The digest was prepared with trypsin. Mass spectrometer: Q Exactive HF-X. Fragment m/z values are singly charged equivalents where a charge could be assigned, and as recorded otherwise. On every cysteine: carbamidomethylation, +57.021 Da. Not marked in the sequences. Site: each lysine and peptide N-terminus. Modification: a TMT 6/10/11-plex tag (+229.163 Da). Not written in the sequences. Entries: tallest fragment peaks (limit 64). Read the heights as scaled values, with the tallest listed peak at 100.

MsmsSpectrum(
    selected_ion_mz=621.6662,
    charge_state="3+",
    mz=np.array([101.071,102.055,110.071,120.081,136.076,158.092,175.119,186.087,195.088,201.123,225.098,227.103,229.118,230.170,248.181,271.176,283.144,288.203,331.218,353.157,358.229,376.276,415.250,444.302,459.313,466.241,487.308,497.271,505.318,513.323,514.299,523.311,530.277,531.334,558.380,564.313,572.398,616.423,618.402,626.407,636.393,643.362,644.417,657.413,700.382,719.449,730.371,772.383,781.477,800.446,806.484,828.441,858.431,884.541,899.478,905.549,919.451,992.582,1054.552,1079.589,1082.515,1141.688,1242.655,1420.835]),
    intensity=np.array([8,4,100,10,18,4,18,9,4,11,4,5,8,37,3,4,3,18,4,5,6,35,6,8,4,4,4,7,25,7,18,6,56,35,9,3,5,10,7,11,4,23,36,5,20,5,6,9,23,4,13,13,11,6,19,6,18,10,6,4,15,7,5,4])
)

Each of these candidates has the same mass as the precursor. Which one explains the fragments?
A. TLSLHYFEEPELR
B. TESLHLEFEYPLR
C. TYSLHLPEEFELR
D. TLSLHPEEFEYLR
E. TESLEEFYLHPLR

Candidate A: TLSLHYFEEPELR.

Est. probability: 99%
Peaks accounted for:
- immonium H, 110.07
- tag ion, 230.17
- b4, 644.42
- b3, 531.33
- b5, 781.48
- y7, 919.45
- immonium Y, 136.08
- y4, 514.30
- y1, 175.12
- y2, 288.20
- y8, 1082.52
- internal LS, 201.12
- b4-H2O, 626.41
- a4, 616.42
- immonium F, 120.08
- y6, 772.38
- b2, 444.30
- y4-NH3, 497.27
- b3-H2O, 513.32
- internal EP, 227.10
- immonium E, 102.06
- b1, 331.22
- y2-NH3, 271.18
- y1-NH3, 158.09